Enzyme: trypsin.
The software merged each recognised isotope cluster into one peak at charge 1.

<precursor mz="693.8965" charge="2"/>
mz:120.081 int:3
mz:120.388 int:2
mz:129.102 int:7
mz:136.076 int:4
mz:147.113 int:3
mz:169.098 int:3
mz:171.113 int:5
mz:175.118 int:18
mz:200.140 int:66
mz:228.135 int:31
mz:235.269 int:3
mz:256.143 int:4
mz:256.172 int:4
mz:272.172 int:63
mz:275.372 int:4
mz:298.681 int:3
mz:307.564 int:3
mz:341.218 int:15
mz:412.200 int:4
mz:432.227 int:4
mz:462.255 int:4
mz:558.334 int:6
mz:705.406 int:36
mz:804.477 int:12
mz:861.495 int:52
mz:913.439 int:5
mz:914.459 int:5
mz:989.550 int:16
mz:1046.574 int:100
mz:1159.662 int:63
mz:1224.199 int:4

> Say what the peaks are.
175.12 = y1 +R, 558.33 = y5, 705.41 = y6 +F, 804.48 = y7 +V, 861.50 = y8 +G, 989.55 = y9 +Q, 1046.57 = y10 +G, 1159.66 = y11 +L, 228.14 = b2 +NI, 341.22 = b3 +L, 200.14 = a2, 171.11 = int. LG, 432.23 = int. QGVF, 120.08 = F immonium

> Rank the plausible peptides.
NILGQGVFANVVR
Posterior probability: 0.99

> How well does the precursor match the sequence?
Calc. m/z 693.8962, error +0.4 ppm.

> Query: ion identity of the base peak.
m/z 1046.574 is assigned as y10, that is, the last 10 residues (GQGVFANVVR), charge 1+.

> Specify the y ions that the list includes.
y1, y5, y6, y7, y8, y9, y10 and y11.